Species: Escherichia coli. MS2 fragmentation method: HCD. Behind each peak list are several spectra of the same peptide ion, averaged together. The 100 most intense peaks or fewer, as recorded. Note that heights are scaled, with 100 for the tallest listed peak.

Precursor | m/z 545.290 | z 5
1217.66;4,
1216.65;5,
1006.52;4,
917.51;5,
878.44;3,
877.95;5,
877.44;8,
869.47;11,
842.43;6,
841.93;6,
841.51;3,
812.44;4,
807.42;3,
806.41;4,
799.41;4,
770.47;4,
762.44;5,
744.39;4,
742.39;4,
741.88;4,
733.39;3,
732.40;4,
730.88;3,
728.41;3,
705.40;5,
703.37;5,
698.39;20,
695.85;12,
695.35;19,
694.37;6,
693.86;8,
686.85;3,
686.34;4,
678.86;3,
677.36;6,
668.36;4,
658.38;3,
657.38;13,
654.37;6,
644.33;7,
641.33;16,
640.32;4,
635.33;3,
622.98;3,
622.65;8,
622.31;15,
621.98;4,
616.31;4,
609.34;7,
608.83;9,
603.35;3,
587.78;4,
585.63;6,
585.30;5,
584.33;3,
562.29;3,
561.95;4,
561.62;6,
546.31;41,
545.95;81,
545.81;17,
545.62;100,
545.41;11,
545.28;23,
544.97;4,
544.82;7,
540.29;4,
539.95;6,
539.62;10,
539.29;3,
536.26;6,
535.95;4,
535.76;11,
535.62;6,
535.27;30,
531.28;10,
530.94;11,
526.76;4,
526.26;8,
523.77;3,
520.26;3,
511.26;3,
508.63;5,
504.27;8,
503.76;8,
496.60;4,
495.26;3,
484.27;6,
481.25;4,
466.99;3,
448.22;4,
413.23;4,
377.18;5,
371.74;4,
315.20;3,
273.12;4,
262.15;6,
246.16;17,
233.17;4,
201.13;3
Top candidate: LGKVQMLAQAAEEHPLHGGTGIAHTR [0.99]
Mods: none
Formula: C117H192N38O35S
Monoisotopic mass: 2721.4133 Da
Bonds covered: 15 of 25
Protein: Glutamine--fructose-6-phosphate aminotransferase [isomerizing] (glmS, P17169)
Position in protein: 49-74
Organism: Escherichia coli
Stretches of unproven order: L1-M6, P15-L16, G19-T20, G21-I22, H24-R26
Assigned peaks: 413.23: y3+, 484.27: y4+, 654.37: y6+, 812.44: y8+, 869.47: y9+, 1006.52: y10+, 503.76: y10++, 1216.65: y12+, 608.83: y12++, 677.36: y13++, 741.88: y14++, 806.41: y15++, 841.93: y16++, 561.62: y16+++, 877.44: y17++, 585.30: y17+++, 657.38: b6+, 770.47: b7+, 841.51: b8+, 495.26: y10-NH3++, 668.36: y13-H2O++, 273.12: int(GGTG), 504.27: y10++ 13C, 561.95: y16+++ 13C, 562.29: y16+++ 13C2, 585.63: y17+++ 13C, 609.34: y12++ 13C, 658.38: b6+ 13C, 742.39: y14++ 13C, 842.43: y16++ 13C, 877.95: y17++ 13C, 878.44: y17++ 13C2, 1217.66: y12+ 13C